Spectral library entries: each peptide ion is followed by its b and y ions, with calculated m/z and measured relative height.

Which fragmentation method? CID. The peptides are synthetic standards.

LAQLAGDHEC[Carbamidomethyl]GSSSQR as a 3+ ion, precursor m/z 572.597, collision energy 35
175.119 | 2 [y1]
185.128 | 6 [b2]
239.124 | 1 [y4 2+]
282.640 | 1 [y5 2+]
303.178 | 1 [y2]
311.151 | 1 [y6 2+]
313.187 | 19 [b3]
390.210 | 2 [y3]
391.167 | 4 [y7 2+]
403.711 | 1 [b8 2+]
426.271 | 13 [b4]
455.688 | 2 [y8 2+]
468.233 | 2 [b9 2+]
477.242 | 5 [y4]
497.308 | 17 [b5]
524.217 | 14 [y9 2+]
548.248 | 6 [b10 2+]
554.330 | 33 [b6]
564.274 | 12 [y5]
581.731 | 7 [y10 2+]
610.241 | 82 [y11 2+]
620.275 | 3 [b12 2+]
621.295 | 6 [y6]
645.760 | 75 [y12 2+]
663.791 | 1 [b13 2+]
669.357 | 2 [b7]
702.302 | 100 [y13 2+]
707.307 | 2 [b14 2+]
766.331 | 74 [y14 2+]
771.336 | 3 [b15 2+]
781.326 | 3 [y7]
801.850 | 23 [y15 2+]
806.416 | 5 [b8]
910.368 | 1 [y8]
935.458 | 1 [b9]
1047.427 | 2 [y9]
1095.489 | 1 [b10]
1152.510 | 1 [b11]
1219.476 | 1 [y11]

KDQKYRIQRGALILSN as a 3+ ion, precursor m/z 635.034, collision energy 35
220.093 | 6 [y2]
244.129 | 5 [b2]
332.177 | 1 [b5 2+]
333.177 | 2 [y3]
372.188 | 2 [b3]
410.227 | 1 [b6 2+]
422.256 | 1 [y8 2+]
446.261 | 2 [y4]
486.285 | 2 [y9 2+]
500.283 | 2 [b4]
542.827 | 8 [y10 2+]
559.345 | 2 [y5]
608.849 | 12 [b9 2+]
620.878 | 8 [y11 2+]
663.346 | 1 [b5]
672.878 | 3 [b11 2+]
687.404 | 3 [y7]
702.410 | 5 [y12 2+]
729.420 | 11 [b12 2+]
766.457 | 4 [y13 2+]
785.962 | 28 [b13 2+]
830.486 | 59 [y14 2+]
842.504 | 100 [b14 2+]
843.505 | 28 [y8]
886.021 | 29 [b15 2+]
888.000 | 56 [y15 2+]
932.531 | 1 [b7]
971.563 | 4 [y9]
1060.590 | 1 [b8]
1084.647 | 2 [y10]
1216.691 | 1 [b9]
1240.748 | 1 [y11]
1344.750 | 1 [b11]

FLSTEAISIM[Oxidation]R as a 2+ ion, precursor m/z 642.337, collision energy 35
261.160 | 16 [b2]
318.181 | 1 [y5 2+]
322.154 | 10 [y2]
348.192 | 6 [b3]
435.238 | 17 [y3]
449.239 | 2 [b4]
468.745 | 1 [y8 2+]
512.261 | 7 [y9 2+]
522.270 | 100 [y4]
568.803 | 1 [y10 2+]
578.282 | 18 [b5]
635.354 | 33 [y5]
649.319 | 4 [b6]
706.392 | 44 [y6]
762.403 | 31 [b7]
835.434 | 16 [y7]
849.435 | 7 [b8]
936.482 | 19 [y8]
962.519 | 3 [b9]
1023.514 | 54 [y9]
1109.555 | 3 [b10]
1136.598 | 1 [y10]

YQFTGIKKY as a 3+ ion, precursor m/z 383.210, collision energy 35
182.081 | 4 [y1]
219.639 | 1 [y3 2+]
276.181 | 2 [y4 2+]
292.129 | 14 [b2]
304.692 | 1 [y5 2+]
310.176 | 1 [y2]
355.216 | 3 [y6 2+]
419.727 | 5 [b7 2+]
428.750 | 100 [y7 2+]
438.271 | 2 [y3]
439.198 | 1 [b3]
492.779 | 41 [y8 2+]
540.245 | 1 [b4]
551.355 | 1 [y4]
597.267 | 1 [b5]
608.377 | 3 [y5]
709.424 | 1 [y6]
710.351 | 1 [b6]
838.446 | 1 [b7]
856.493 | 1 [y7]

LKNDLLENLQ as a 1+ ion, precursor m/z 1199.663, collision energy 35
356.229 | 1 [b3]
374.203 | 1 [y3]
471.256 | 5 [b4]
503.246 | 1 [y4]
584.340 | 8 [b5]
616.330 | 2 [y5]
697.424 | 17 [b6]
729.414 | 5 [y6]
826.467 | 33 [b7]
844.441 | 1 [y7]
940.510 | 25 [b8]
958.484 | 2 [y8]
1053.594 | 100 [b9]
1086.579 | 2 [y9]

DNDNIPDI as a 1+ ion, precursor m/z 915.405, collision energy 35
344.182 | 6 [y3]
345.104 | 1 [b3]
457.266 | 3 [y4]
459.147 | 8 [b4]
571.309 | 2 [y5]
572.231 | 100 [b5]
669.284 | 1 [b6]
686.336 | 1 [y6]
784.311 | 3 [b7]
800.378 | 1 [y7]

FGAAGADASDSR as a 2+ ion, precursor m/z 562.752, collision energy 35
175.119 | 1 [y1]
205.097 | 17 [b2]
262.151 | 29 [y2]
276.134 | 25 [b3]
325.641 | 1 [y6 2+]
347.171 | 15 [b4]
361.159 | 1 [y7 2+]
377.178 | 6 [y3]
389.670 | 1 [y8 2+]
404.193 | 7 [b5]
425.188 | 5 [y9 2+]
460.707 | 13 [y10 2+]
464.210 | 15 [y4]
475.230 | 16 [b6]
489.218 | 3 [y11 2+]
535.247 | 22 [y5]
590.257 | 9 [b7]
650.274 | 49 [y6]
661.294 | 6 [b8]
721.311 | 26 [y7]
748.326 | 2 [b9]
778.333 | 100 [y8]
849.370 | 35 [y9]
863.353 | 30 [b10]
920.407 | 7 [y10]
950.385 | 1 [b11]
977.428 | 4 [y11]

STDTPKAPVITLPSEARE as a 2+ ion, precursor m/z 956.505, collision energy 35
304.114 | 1 [b3]
304.162 | 1 [y2]
375.199 | 6 [y3]
405.162 | 3 [b4]
449.237 | 1 [b9 2+]
502.214 | 1 [b5]
504.241 | 1 [y4]
508.275 | 1 [y9 2+]
556.303 | 1 [b11 2+]
606.335 | 5 [y11 2+]
630.309 | 4 [b6]
661.372 | 1 [b13 2+]
688.326 | 35 [y6]
701.346 | 25 [b7]
704.888 | 1 [b14 2+]
705.901 | 6 [y13 2+]
754.428 | 19 [y14 2+]
769.409 | 1 [b15 2+]
798.399 | 2 [b8]
801.410 | 8 [y7]
804.928 | 29 [b16 2+]
804.951 | 29 [y15 2+]
862.465 | 3 [y16 2+]
882.978 | 9 [b17 2+]
897.468 | 3 [b9]
902.458 | 18 [y8]
1010.552 | 4 [b10]
1015.542 | 9 [y9]
1111.599 | 2 [b11]
1114.610 | 2 [y10]
1211.663 | 100 [y11]
1224.683 | 8 [b12]
1282.700 | 27 [y12]
1321.736 | 1 [b13]
1408.768 | 1 [b14]
1410.795 | 3 [y13]
1507.848 | 7 [y14]
1537.811 | 2 [b15]
1608.848 | 1 [b16]
1608.896 | 1 [y15]
1723.922 | 1 [y16]